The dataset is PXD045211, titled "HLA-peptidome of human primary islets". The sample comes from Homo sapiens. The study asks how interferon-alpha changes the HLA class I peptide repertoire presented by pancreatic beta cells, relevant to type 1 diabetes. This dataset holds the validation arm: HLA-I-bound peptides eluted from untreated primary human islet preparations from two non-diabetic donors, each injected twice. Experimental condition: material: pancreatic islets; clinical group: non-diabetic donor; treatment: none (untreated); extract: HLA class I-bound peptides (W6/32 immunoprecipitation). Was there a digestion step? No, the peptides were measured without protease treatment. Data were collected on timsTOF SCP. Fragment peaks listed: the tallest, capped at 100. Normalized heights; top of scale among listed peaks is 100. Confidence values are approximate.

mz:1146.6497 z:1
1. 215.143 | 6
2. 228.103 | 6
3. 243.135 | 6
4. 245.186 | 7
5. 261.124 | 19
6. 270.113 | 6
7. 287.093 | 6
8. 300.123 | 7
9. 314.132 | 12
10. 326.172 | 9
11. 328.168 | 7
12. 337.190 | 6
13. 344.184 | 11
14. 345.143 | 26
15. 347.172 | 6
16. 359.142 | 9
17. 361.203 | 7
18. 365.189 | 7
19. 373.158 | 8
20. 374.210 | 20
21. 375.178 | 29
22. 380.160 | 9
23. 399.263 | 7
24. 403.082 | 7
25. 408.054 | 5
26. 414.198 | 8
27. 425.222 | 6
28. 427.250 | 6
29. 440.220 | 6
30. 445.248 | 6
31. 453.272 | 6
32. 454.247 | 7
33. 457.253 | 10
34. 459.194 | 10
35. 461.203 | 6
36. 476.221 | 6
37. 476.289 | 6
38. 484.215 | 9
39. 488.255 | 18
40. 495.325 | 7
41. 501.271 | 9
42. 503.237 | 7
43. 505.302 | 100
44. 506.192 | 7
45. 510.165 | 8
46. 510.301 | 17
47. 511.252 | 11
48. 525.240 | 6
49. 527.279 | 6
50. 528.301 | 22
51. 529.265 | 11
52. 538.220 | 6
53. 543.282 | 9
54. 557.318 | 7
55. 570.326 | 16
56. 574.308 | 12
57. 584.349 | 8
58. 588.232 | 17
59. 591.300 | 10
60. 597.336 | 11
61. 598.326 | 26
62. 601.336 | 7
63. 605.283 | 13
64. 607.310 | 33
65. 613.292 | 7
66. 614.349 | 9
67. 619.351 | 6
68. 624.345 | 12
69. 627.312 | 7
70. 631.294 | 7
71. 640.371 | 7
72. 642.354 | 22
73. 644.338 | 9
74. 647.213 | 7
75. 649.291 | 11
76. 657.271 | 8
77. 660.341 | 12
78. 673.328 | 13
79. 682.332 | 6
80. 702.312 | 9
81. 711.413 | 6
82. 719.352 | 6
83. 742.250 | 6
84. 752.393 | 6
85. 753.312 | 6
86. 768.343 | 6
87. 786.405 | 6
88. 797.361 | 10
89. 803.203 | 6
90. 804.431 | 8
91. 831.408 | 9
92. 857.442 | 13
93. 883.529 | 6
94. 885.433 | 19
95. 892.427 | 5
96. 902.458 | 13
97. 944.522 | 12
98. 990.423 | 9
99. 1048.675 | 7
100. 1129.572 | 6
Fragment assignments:
- y2, 245.19
- int LET-H2O, 326.17
- int LET, 344.18
- int ETN, 345.14
- int PYL, 374.21
- a4, 399.26
- b4, 427.25
- int TNPY, 476.22
- int NPYL, 488.26
- y4, 505.30
- b5-H2O, 510.30
- b5, 528.30
- a6, 614.35
- y5, 619.35
- b6-H2O, 624.35
- b6, 642.35
- y7-H2O, 831.41
- b8-NH3, 885.43
- b8, 902.46
- y8-H2O, 944.52
Ranking:
1. ALLETNPYLL, 0.90
Backbone bonds with an ion: 4 of 9
From protein: Putative lipid scramblase CLPTM1 (CLPTM1, O96005)
Position in protein: 348-357
Protein's organism: Homo sapiens
Measured neutral mass: 1145.642 Da